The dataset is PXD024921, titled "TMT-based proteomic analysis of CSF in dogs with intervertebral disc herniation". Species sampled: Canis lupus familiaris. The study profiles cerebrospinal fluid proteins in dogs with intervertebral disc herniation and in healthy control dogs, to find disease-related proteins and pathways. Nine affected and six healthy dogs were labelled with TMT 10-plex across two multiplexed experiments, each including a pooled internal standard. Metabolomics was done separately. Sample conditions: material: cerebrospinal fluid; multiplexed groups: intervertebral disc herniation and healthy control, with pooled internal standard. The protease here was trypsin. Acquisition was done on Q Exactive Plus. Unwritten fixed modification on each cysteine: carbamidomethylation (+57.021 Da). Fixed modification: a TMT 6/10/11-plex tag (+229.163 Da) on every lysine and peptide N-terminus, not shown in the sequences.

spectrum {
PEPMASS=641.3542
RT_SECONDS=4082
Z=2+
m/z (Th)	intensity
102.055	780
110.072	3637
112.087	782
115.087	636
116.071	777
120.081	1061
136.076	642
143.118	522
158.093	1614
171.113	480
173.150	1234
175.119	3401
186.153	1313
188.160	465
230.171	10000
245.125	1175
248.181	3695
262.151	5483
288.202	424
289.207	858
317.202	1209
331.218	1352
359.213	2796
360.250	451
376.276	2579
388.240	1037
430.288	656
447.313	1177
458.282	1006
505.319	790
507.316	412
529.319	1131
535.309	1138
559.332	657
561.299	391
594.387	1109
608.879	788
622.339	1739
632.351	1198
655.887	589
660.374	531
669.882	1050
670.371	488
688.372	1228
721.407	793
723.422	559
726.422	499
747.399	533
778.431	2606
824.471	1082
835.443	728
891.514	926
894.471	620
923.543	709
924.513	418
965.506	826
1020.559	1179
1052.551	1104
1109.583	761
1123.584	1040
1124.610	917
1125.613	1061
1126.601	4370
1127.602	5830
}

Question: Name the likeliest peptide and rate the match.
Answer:
1. SAFSVGLESR 99%

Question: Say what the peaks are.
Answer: [(175.12, "y_1"), (262.15, "y_2"), (561.30, "y_5"), (660.37, "y_6"), (747.40, "y_7"), (894.47, "y_8"), (965.51, "y_9"), (317.20, "b_1"), (388.24, "b_2"), (535.31, "b_3"), (622.34, "b_4"), (721.41, "b_5"), (778.43, "b_6"), (891.51, "b_7"), (1020.56, "b_8"), (158.09, "y_1-NH3"), (245.13, "y_2-NH3"), (289.21, "a_1"), (507.32, "a_3"), (632.35, "precursor-H2O²⁺"), (102.06, "imm(E)"), (112.09, "imm(R-NH3)"), (120.08, "imm(F)"), (230.17, "whole tag")]
Probable co-eluting peptide: EVTEFAK [z=2] - y_1 376.28, y_2 447.31, b_2 458.28, b_3 559.33, b_4 688.37, y_4 723.42, y_5 824.47, b_5 835.44, y_6 923.54